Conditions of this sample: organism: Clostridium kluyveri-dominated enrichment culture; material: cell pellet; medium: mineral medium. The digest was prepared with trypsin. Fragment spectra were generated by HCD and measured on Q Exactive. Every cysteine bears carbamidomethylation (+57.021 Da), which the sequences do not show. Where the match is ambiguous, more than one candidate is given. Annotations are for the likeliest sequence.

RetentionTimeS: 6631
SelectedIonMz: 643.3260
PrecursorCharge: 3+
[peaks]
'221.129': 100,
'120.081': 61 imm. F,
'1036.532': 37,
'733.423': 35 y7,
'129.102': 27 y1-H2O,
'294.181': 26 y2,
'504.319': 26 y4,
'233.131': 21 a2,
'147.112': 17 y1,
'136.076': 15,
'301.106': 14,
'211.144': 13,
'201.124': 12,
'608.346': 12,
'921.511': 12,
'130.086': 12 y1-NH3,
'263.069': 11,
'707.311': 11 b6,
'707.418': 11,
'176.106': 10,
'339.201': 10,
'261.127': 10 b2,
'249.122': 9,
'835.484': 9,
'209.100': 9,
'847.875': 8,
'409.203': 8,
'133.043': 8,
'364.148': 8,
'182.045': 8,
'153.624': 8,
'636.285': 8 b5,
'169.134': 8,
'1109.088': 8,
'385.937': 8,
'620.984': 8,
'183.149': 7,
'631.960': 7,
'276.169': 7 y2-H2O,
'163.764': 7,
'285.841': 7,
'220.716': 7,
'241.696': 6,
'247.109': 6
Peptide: M(ox)IFNNAIDM(ox)IGATPLFK - good
Precursor error: -1.1 ppm
Bond coverage: 7 of 16
Order not shown by the fragments: M1-I2, F3-N5, I7-I10, G11-T13, P14-L15